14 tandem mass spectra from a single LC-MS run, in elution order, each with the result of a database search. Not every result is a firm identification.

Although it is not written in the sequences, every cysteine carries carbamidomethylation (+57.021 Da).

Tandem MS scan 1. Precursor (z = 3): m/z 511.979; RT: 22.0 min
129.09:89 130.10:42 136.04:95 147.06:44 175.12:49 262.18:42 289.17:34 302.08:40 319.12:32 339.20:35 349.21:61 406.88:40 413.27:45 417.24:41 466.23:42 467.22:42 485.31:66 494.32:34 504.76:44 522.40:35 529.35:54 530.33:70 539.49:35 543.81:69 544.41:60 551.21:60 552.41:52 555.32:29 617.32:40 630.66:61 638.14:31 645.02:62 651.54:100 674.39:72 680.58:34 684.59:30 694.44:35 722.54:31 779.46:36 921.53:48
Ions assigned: none
Putative IDs: unassigned

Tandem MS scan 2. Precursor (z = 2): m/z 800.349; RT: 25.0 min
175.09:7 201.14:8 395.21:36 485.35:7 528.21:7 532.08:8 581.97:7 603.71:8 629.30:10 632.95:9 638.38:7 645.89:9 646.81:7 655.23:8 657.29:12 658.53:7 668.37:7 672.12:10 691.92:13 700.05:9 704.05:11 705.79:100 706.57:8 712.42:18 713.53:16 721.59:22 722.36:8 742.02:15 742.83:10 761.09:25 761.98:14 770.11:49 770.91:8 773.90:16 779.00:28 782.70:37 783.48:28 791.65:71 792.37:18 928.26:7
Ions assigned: none
Putative IDs: no reliable match

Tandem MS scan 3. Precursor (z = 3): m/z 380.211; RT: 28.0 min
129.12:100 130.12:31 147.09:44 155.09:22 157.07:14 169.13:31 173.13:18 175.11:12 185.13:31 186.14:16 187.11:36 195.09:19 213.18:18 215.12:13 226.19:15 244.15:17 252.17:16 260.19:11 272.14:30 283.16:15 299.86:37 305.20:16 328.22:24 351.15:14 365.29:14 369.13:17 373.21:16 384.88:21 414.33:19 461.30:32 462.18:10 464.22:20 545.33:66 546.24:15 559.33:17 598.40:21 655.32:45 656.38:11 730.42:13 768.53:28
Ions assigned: 147.09: y1 +K; 305.20: y3 +SA; 461.30: y5 +GV; 598.40: y6 +H; 299.86: y6++; 655.32: y7 +G; 328.22: y7++; 768.53: y8 +L; 384.88: y8++; 215.12: b2 +VD; 272.14: b3 +G; 129.12: y1-H2O; 187.11: a2; 244.15: a3; 462.18: y5 13C; 656.38: y7 13C
Putative IDs: {"VDGVLGHGVSAK": 0.95}
Molecular formula: C49H83N15O16
Source protein: 3-isopropylmalate dehydratase large subunit (leuC, A0A7Y7QTC1)

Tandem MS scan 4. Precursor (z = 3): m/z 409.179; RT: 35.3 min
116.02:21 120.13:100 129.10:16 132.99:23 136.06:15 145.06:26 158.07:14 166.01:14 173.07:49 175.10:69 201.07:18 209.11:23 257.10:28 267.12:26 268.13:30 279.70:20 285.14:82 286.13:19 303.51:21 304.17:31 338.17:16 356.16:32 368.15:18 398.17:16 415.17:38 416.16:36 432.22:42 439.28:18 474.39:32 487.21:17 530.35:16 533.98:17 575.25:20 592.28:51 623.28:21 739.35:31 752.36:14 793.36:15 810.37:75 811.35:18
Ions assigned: 175.10: y1 +R; 304.17: y2 +E; 432.22: y3 +Q; 592.28: y4 +C; 739.35: y5 +F; 810.37: y6 +A; 474.39: y7++ +H; 487.21: b4; 158.07: y1-NH3; 415.17: y3-NH3; 575.25: y4-NH3; 793.36: y6-NH3; 120.13: imm(F); 811.35: y6 13C
Putative IDs: {"MFHAFCQER": 0.98}
Molecular formula: C53H76N16O14S2
Source protein: Ribonucleoside-diphosphate reductase subunit beta (N4G62_02215, A0ABU5LM98)

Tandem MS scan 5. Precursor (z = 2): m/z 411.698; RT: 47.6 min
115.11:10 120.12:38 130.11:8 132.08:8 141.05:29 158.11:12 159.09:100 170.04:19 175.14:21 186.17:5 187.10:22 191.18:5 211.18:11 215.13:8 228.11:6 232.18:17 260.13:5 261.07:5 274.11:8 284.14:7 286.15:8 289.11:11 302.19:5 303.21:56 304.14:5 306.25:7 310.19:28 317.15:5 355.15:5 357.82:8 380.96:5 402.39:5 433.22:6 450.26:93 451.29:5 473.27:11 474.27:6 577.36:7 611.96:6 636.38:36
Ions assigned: 175.14: y1 +R; 232.18: y2 +G; 303.21: y3 +A; 450.26: y4 +F; 636.38: y5 +W; 187.10: b2 +AD; 158.11: y1-NH3; 215.13: y2-NH3; 286.15: y3-NH3; 433.22: y4-NH3; 170.04: b2-NH3; 355.15: b3-H2O; 120.12: imm(F); 451.29: y4 13C
Putative IDs: {"ADWFAGR": 0.90}
Molecular formula: C38H51N11O10

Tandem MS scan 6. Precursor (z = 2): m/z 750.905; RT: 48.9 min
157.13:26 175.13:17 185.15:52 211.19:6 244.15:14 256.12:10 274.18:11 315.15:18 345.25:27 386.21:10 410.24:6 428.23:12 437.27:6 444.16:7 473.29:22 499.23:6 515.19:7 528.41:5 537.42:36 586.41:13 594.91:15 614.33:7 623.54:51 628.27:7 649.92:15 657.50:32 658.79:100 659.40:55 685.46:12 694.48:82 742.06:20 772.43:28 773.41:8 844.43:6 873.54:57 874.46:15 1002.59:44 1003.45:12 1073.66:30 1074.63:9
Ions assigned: none
Putative IDs: no confident match

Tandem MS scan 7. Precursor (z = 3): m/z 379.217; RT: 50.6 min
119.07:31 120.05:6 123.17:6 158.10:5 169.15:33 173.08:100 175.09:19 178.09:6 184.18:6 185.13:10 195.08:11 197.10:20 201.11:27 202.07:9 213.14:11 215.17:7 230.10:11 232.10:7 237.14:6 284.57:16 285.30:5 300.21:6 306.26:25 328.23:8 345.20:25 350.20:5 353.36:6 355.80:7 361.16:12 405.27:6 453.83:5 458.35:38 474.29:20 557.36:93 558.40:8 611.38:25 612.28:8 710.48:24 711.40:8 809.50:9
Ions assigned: 175.09: y1 +R; 361.16: y2 +W; 474.29: y3 +L; 611.38: y4 +H; 306.26: y4++; 710.48: y5 +V; 355.80: y5++; 809.50: y6 +V; 405.27: y6++; 453.83: y7++ +P; 230.10: b2 +TQ; 158.10: y1-NH3; 213.14: b2-NH3; 612.28: y4 13C; 711.40: y5 13C
Putative IDs: {"TQPVVHLWR": 0.98}
Molecular formula: C53H82N16O12

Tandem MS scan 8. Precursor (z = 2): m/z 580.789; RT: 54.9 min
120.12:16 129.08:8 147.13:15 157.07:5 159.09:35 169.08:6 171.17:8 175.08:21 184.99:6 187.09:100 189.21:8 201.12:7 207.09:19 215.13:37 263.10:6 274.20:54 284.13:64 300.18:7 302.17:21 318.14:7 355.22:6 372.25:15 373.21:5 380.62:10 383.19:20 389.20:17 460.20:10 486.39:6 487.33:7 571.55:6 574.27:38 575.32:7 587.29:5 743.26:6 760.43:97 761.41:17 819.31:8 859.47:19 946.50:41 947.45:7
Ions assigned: none
Putative IDs: no peptide assigned

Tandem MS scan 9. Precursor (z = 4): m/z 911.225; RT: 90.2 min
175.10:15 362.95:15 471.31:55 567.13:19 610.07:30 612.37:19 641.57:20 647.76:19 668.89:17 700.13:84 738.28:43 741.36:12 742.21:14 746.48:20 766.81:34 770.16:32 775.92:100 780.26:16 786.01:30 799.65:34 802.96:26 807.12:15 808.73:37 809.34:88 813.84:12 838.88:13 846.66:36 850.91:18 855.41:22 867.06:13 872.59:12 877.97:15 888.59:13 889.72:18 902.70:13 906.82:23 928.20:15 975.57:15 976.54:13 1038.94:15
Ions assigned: none
Putative IDs: not identified

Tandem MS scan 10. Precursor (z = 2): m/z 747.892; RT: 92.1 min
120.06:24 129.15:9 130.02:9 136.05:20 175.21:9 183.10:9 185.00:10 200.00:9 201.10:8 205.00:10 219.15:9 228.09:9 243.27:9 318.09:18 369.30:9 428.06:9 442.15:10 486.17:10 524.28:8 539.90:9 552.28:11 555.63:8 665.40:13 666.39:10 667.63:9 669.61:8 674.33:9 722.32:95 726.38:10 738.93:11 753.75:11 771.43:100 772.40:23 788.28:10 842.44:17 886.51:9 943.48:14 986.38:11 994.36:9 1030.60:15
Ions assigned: 175.21: y1 +R; 674.33: y6; 771.43: y7 +P; 842.44: y8 +A; 943.48: y9 +T; 1030.60: y10 +S; 205.00: b2 +GF; 318.09: b3 +I; 552.28: b5 +FS; 228.09: y2-H2O; 524.28: a5; 738.93: p-H2O++; 120.06: imm(F); 772.40: y7 13C
Putative IDs: {"GFIFSTAPSPLMAR": 0.99}
Molecular formula: C69H107N17O18S

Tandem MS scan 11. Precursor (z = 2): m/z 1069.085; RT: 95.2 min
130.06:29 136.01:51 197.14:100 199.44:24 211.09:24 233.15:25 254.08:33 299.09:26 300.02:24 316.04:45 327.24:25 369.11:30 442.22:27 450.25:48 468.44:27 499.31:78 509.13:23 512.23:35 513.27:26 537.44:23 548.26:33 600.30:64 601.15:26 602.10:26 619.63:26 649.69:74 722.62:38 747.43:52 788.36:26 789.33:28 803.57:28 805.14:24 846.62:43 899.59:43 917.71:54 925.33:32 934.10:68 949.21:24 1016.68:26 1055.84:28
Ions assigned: 499.31: y4; 600.30: y5 +T; 747.43: y6 +F; 846.62: y7 +V; 917.71: y8 +A; 1016.68: y9 +V; 649.69: y12++ +PPS; 369.11: b4; 468.44: b5 +V; 254.08: b3-H2O; 450.25: b5-H2O; 601.15: y5 13C
Putative IDs: {"GTIPVISDGPPSVAVFTPVQR": 0.99}
Molecular formula: C97H157N25O29
Source protein: Gluconate 2-dehydrogenase subunit 3 family protein (N4G62_07585, A0ABU5LPP7)

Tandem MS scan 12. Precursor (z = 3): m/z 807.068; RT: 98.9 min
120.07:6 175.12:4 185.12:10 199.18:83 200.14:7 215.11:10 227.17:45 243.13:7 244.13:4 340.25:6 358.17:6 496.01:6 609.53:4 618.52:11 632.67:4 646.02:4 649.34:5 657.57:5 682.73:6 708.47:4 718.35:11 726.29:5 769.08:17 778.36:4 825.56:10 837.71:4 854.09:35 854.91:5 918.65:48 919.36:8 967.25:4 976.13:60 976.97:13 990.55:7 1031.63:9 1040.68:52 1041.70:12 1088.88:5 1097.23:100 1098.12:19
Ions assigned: 175.12: y1 +R; 649.34: y5; 778.36: y6 +E; 618.52: y9++ +WRD; 682.73: y10++ +E; 718.35: y11++ +A; 769.08: y12++ +T; 825.56: y13++ +L; 854.09: y14++ +G; 918.65: y15++ +E; 976.13: y16++ +D; 1040.68: y17++ +E; 1097.23: y18++ +L; 227.17: b2 +II; 340.25: b3 +L; 199.18: a2; 1031.63: y17-H2O++ or y8-H2O
Putative IDs: {"IILEDEGLTAEWRDELETMR": 0.99}
Molecular formula: C104H167N27O37S

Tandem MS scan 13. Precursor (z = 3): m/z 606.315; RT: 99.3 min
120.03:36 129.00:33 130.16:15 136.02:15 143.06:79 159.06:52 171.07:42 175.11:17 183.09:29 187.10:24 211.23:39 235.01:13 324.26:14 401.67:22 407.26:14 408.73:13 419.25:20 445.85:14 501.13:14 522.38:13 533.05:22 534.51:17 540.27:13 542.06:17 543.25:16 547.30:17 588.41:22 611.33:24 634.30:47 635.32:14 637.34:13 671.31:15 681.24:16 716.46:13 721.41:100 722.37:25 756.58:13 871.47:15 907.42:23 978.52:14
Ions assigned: 175.11: y1 +R; 419.25: y3 +MI; 547.30: y4 +Q; 634.30: y5 +S; 721.41: y6 +S; 907.42: y7 +W; 978.52: y8 +A; 171.07: b2 +GL; 871.47: y15-H2O++; 756.58: b14-H2O++; 143.06: a2; 159.06: imm(W); 635.32: y5 13C; 722.37: y6 13C
Putative IDs: {"GLEPILTDAWSSQMIR": 0.99}
Molecular formula: C80H129N21O25S

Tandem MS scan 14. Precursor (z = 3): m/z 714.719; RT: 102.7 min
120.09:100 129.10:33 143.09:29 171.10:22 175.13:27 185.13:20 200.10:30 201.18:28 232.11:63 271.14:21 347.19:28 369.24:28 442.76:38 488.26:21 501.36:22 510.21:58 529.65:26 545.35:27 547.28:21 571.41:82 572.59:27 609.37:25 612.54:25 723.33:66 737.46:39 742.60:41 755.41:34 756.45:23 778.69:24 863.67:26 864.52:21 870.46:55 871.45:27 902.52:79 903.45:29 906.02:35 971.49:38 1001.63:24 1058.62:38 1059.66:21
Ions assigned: none
Putative IDs: unidentified

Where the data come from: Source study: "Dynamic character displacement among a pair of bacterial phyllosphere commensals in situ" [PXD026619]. Species listed for the study: Rhizobium sp. Leaf68 and Sphingomonas sp. Leaf257. Proteolytic enzyme: trypsin. MS/MS on Orbitrap Fusion, fragmentation by HCD. Fragment masses are of low resolution, good to about 0.5 m/z.